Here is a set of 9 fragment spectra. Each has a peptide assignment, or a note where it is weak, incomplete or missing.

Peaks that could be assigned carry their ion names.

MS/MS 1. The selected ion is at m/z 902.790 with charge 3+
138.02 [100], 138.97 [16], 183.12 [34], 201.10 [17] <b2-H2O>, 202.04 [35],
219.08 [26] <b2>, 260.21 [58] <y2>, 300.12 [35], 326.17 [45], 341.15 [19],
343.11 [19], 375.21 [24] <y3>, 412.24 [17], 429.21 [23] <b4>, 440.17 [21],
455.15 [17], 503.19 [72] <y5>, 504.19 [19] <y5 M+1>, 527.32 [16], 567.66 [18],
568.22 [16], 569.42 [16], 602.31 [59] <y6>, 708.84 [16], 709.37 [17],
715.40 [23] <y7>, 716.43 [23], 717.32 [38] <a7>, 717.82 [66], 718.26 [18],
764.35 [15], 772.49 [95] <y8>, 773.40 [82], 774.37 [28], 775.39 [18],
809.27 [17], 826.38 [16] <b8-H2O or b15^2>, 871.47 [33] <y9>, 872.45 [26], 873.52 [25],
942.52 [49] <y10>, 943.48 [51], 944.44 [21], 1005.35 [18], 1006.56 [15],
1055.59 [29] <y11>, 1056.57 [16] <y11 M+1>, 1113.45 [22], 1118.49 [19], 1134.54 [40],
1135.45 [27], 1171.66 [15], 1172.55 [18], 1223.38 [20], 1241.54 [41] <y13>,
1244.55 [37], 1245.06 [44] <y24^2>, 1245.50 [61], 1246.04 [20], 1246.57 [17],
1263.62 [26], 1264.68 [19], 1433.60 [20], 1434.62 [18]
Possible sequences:
* AM[Oxidation]PLDNSVDLEEIADLAVGLVGADLK and a sodium ion in place of a proton (+21.982 Da), position not fixed by the fragments 0.90
From protein: Vesicle-fusing ATPase (Tery_2337, Q112L7)

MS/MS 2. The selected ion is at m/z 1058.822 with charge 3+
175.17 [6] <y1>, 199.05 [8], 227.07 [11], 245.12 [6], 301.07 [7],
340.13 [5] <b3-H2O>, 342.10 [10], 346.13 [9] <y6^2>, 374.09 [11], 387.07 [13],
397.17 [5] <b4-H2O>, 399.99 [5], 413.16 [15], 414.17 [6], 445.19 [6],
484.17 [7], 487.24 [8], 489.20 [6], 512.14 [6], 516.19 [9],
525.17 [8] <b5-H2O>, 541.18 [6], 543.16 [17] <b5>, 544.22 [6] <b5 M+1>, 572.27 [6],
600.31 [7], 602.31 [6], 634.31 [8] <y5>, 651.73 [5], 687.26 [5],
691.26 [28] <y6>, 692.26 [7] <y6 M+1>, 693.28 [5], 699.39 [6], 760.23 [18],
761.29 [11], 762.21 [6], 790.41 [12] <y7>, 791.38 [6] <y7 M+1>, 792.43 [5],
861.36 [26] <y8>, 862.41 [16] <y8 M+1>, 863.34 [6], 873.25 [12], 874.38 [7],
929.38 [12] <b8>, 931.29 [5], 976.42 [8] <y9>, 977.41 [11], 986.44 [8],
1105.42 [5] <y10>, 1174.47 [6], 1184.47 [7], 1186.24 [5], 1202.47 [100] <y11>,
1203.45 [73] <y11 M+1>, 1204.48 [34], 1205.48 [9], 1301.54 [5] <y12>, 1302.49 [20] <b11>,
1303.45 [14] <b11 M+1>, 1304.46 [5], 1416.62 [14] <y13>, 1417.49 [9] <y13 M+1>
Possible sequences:
* EIN[Deamidated]GQPC[Carbamidomethyl]EPFELLVMDVPEDAVGGC[Carbamidomethyl]IER 0.85
* EINGQ[Deamidated]PC[Carbamidomethyl]EPFELLVMDVPEDAVGGC[Carbamidomethyl]IER 0.05
Positional isomers that this scan does not fully resolve.
PTMs: deamidation on N3, carbamidomethylation on C7 and carbamidomethylation on C25 | From protein: Large ribosomal subunit assembly factor BipA (bipA, Q10WE5)

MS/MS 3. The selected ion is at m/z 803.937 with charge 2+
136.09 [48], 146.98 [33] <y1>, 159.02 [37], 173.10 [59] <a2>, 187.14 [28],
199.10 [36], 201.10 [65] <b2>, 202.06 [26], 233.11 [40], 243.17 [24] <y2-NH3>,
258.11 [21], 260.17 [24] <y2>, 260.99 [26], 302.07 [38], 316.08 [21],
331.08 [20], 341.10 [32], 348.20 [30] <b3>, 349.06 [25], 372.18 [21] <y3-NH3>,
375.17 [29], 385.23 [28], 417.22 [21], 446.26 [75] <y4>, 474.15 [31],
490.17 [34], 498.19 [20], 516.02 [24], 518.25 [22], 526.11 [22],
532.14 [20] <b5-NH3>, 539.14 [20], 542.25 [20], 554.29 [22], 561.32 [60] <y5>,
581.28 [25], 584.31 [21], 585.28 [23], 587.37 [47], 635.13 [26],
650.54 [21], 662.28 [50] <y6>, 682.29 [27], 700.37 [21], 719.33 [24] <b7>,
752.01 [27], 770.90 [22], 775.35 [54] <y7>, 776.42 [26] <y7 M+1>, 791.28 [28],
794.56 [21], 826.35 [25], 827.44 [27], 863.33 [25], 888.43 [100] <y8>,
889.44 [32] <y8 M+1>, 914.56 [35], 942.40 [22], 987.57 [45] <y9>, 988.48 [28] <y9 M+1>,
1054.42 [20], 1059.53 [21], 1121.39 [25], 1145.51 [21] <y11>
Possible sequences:
* SLFNSAVLLTN[Deamidated]GEIK 0.99
PTMs: deamidation on N11 | From protein: Glutamine-dependent NAD(+) synthetase (nadE, Q113T9)

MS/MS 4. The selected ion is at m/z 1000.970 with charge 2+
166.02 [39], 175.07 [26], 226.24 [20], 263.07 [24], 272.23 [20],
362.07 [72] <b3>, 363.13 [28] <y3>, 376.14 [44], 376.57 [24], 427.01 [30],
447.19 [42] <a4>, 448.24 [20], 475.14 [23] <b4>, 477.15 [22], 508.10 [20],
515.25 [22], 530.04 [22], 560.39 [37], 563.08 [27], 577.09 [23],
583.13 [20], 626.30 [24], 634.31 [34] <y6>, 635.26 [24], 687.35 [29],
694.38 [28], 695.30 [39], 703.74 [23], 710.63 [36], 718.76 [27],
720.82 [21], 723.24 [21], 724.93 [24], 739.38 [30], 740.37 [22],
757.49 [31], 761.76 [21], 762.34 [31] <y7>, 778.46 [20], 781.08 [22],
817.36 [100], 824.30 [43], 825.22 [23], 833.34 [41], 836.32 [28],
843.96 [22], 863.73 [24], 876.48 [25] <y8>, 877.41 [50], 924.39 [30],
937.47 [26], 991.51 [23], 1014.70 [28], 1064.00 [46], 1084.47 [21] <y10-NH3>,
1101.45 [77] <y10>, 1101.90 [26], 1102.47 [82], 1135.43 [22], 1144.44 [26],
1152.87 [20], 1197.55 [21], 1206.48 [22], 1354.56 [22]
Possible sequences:
* VM[Oxidation]DLFYN[Deamidated]PQNQGTITDK 0.45
* VM[Oxidation]DLFYNPQN[Deamidated]QGTITDK 0.30
* VM[Oxidation]DLFYNPQNQGTITDK isolated at M+1 0.10
* VM[Oxidation]DLFYNPQ[Deamidated]NQGTITDK 0.05

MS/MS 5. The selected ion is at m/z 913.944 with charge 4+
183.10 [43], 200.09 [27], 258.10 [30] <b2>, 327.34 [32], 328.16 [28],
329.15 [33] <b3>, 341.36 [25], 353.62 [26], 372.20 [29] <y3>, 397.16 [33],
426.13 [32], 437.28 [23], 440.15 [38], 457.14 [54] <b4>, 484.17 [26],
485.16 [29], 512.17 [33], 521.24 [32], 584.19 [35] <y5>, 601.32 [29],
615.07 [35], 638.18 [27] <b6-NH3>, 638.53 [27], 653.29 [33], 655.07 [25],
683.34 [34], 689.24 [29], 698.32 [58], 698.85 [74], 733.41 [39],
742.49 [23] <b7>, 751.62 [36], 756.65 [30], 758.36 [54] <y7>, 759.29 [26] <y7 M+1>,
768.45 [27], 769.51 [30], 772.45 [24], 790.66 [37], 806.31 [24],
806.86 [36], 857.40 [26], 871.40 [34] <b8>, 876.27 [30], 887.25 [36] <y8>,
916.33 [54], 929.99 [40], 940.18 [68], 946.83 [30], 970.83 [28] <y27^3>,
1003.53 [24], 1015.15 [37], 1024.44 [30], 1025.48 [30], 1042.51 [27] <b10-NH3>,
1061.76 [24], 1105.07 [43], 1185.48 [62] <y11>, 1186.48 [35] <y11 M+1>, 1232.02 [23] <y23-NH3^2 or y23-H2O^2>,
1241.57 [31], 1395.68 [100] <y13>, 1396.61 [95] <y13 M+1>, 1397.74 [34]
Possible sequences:
* QEAQPTSESTISANLDQQEAQPIGQLESSPDKPK isolated at M+1 0.30
* QEAQPTSESTISAN[Deamidated]LDQQEAQPIGQLESSPDKPK 0.15
* QEAQPTSESTISANLDQ[Deamidated]QEAQPIGQLESSPDKPK 0.10
* QEAQPTSESTISANLDQQEAQ[Deamidated]PIGQLESSPDKPK 0.10

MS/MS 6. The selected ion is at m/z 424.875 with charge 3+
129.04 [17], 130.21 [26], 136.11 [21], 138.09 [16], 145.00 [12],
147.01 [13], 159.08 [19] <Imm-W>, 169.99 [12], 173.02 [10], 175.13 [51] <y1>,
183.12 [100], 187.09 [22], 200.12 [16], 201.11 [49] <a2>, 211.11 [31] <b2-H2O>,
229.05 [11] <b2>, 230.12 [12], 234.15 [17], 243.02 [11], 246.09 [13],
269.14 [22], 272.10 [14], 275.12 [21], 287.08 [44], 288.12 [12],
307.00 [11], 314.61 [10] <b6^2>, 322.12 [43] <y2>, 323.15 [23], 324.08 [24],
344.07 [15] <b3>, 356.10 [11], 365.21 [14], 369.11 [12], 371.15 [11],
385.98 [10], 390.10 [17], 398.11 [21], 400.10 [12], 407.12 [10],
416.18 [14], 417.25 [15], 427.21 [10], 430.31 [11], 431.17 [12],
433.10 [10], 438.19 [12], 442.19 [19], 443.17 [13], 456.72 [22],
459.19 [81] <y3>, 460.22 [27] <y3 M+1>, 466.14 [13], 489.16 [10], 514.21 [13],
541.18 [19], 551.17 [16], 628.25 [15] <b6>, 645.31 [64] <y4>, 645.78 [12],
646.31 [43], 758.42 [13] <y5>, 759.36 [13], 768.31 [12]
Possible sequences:
* EVN[Deamidated]GNLWHFR 0.65
* EVNGN[Deamidated]LWHFR 0.30
Positional isomers that this scan does not fully resolve.
From protein: Valine--tRNA ligase (valS, Q10YZ0)

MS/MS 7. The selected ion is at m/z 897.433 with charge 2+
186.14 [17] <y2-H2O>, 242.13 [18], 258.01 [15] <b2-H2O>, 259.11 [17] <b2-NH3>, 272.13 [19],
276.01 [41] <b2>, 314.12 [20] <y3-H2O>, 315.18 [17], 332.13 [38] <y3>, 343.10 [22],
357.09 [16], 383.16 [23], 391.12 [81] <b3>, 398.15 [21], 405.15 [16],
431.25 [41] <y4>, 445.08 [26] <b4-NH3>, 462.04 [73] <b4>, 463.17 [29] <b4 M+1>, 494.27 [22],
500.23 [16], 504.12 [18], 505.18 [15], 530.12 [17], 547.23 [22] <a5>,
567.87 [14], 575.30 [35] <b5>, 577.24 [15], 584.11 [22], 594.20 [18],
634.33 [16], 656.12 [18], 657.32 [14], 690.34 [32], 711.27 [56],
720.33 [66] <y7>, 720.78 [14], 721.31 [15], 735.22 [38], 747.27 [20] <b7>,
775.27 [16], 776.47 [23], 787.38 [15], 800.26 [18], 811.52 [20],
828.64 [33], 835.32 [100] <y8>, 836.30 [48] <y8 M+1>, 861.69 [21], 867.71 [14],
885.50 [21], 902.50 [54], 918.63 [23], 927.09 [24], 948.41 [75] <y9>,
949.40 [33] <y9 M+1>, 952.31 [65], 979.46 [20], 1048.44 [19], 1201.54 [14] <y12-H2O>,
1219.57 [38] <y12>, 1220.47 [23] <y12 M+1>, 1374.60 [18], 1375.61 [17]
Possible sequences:
* M[Oxidation]QDAITAVIN[Deamidated]SSDVQGK 0.85
PTMs: oxidation on M1 and deamidation on N10 | From protein: Allophycocyanin, beta subunit (Tery_3649, Q10YG1)

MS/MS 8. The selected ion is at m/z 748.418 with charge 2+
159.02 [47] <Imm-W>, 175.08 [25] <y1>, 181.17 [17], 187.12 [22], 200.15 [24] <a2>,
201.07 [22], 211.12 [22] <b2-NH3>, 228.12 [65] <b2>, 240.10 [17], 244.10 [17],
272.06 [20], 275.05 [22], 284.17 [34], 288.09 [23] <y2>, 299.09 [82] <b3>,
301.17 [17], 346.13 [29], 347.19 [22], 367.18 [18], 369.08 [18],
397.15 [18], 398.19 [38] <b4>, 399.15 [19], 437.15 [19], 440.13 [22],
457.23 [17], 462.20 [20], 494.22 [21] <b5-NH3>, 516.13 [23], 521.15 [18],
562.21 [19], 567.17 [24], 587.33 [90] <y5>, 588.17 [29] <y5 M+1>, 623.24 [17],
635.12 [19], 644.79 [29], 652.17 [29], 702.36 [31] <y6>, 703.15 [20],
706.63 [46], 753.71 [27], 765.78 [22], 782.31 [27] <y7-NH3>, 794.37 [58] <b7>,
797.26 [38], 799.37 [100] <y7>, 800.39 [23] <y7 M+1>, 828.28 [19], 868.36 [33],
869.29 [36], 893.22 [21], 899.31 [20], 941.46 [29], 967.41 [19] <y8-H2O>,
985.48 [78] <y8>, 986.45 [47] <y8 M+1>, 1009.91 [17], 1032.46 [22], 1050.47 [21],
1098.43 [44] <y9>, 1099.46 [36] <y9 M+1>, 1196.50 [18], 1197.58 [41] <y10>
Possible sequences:
* NLAVLWPN[Deamidated]GLELR 0.98
PTMs: deamidation on N8 | From protein: Radical SAM (Tery_4389, Q10WJ6)

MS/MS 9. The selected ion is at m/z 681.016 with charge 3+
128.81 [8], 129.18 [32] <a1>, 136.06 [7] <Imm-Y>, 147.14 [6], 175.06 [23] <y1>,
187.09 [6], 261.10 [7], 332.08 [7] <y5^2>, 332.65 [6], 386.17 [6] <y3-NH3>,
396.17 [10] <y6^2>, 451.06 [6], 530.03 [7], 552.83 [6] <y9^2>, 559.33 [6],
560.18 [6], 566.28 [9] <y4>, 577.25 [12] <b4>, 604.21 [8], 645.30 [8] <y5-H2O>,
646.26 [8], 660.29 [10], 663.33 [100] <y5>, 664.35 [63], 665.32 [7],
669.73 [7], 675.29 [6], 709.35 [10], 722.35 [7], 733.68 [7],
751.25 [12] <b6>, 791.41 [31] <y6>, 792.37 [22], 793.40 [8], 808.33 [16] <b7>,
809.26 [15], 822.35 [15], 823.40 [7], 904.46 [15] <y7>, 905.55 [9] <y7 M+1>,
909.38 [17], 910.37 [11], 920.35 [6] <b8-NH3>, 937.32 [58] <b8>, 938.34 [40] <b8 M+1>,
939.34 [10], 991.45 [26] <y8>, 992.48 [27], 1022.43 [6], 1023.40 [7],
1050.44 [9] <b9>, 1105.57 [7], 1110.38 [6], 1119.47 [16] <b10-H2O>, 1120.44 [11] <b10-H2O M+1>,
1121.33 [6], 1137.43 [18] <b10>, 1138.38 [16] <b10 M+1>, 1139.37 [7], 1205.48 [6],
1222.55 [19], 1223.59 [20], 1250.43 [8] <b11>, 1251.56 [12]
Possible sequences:
* REYQSSGEISIKPYLDR 0.99
PTMs: none | From protein: Peptidase M16-like (Tery_2773, Q110W8)

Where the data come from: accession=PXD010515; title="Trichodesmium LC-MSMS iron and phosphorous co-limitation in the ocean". Taxonomy: Trichodesmium erythraeum IMS101. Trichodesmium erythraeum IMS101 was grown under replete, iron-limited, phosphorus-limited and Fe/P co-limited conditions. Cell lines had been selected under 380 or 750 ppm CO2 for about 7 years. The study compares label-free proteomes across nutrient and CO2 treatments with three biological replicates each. Experimental condition: strain: IMS101. Proteins were subjected to digestion with trypsin. Instrument: Orbitrap Fusion. Fragment m/z values are accurate only to about 0.5.